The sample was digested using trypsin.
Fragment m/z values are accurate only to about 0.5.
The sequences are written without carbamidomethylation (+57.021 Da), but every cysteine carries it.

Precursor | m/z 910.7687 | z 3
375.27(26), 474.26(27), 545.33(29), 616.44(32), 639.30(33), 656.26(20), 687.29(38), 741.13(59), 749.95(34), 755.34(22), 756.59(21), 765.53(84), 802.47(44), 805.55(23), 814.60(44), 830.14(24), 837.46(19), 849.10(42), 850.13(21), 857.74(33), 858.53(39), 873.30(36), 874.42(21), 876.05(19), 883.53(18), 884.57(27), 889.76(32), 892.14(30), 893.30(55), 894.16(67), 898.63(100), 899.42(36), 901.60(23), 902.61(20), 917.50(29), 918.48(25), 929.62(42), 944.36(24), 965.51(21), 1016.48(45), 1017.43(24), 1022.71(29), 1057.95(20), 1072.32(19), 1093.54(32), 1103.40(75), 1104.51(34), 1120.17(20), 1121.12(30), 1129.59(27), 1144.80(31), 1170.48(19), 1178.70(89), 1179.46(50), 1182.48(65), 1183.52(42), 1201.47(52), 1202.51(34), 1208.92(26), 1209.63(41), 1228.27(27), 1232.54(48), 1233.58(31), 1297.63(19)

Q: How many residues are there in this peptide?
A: It contains 26 residues.

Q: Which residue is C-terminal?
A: Residue: lysine (K).

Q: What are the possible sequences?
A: NAQESDEVAKEPTVESVDDAAAVVEK
Confidence: very strong, 99%

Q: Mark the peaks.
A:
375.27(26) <y3>, 474.26(27) <y4>, 545.33(29) <y5>, 616.44(32) <y6>, 639.30(33) <n/a>, 656.26(20) <n/a>, 687.29(38) <y7>, 741.13(59) <n/a>, 749.95(34) <b14++>, 755.34(22) <n/a>, 756.59(21) <n/a>, 765.53(84) <y15++>, 802.47(44) <y8>, 805.55(23) <b15-H2O++>, 814.60(44) <b15++>, 830.14(24) <y16++>, 837.46(19) <n/a>, 849.10(42) <y24+++ or b16-H2O++>, 850.13(21) <n/a>, 857.74(33) <b16++>, 858.53(39) <n/a>, 873.30(36) <b8>, 874.42(21) <b8 isotope>, 876.05(19) <n/a>, 883.53(18) <n/a>, 884.57(27) <n/a>, 889.76(32) <n/a>, 892.14(30) <n/a>, 893.30(55) <n/a>, 894.16(67) <y17++>, 898.63(100) <n/a>, 899.42(36) <n/a>, 901.60(23) <n/a>, 902.61(20) <n/a>, 917.50(29) <y9>, 918.48(25) <n/a>, 929.62(42) <y18++>, 944.36(24) <b9>, 965.51(21) <n/a>, 1016.48(45) <y10>, 1017.43(24) <y10 isotope>, 1022.71(29) <b19++>, 1057.95(20) <b20++>, 1072.32(19) <b10>, 1093.54(32) <b21++>, 1103.40(75) <y11>, 1104.51(34) <y11 isotope>, 1120.17(20) <b22-H2O++>, 1121.12(30) <n/a>, 1129.59(27) <n/a>, 1144.80(31) <y22++>, 1170.48(19) <n/a>, 1178.70(89) <b23++>, 1179.46(50) <n/a>, 1182.48(65) <n/a>, 1183.52(42) <n/a>, 1201.47(52) <b11>, 1202.51(34) <b11 isotope>, 1208.92(26) <y23++>, 1209.63(41) <n/a>, 1228.27(27) <b24++>, 1232.54(48) <y12>, 1233.58(31) <y12 isotope>, 1297.63(19) <n/a>

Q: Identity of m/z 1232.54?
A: m/z: 1232.54 | Ion: y12 | Description: the last 12 residues (ESVDDAAAVVEK), charge 1+